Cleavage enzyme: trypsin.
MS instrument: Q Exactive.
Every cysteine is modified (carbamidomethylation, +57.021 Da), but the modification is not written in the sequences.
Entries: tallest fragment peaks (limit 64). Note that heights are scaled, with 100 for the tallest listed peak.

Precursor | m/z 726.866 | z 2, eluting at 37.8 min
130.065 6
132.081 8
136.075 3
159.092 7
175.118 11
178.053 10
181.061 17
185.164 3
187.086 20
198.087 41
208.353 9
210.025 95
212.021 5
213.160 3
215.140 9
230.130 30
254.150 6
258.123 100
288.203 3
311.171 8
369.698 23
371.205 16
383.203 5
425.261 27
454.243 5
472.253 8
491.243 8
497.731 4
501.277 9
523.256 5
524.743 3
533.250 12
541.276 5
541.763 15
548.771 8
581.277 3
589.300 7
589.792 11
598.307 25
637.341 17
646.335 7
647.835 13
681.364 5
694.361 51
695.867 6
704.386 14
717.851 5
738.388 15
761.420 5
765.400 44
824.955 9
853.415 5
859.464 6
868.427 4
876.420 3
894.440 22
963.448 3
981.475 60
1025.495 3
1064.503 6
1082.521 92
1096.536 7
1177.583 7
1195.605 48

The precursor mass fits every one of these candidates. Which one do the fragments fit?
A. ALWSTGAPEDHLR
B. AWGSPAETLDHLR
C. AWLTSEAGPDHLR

The peptide is AWLTSEAGPDHLR (C). A count of matched b and y ions gives 7 for A, 6 for B and 17 for C.

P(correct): 99%
Peak identities: {"159.092": "imm(W)", "175.118": "y1", "215.140": "internal LT", "230.130": "a2", "258.123": "b2", "288.203": "y2", "371.205": "b3", "383.203": "y7^2", "425.261": "y3", "454.243": "b4-18", "472.253": "b4", "491.243": "y9^2", "523.256": "y4-17", "533.250": "y10-17^2", "541.276": "b5-18", "541.763": "y10^2", "589.300": "y11-18^2", "589.792": "y11-17^2", "598.307": "y11^2", "637.341": "y5", "694.361": "y6", "765.400": "y7", "894.440": "y8", "981.475": "y9", "1064.503": "y10-18", "1082.521": "y10", "1177.583": "y11-18", "1195.605": "y11"}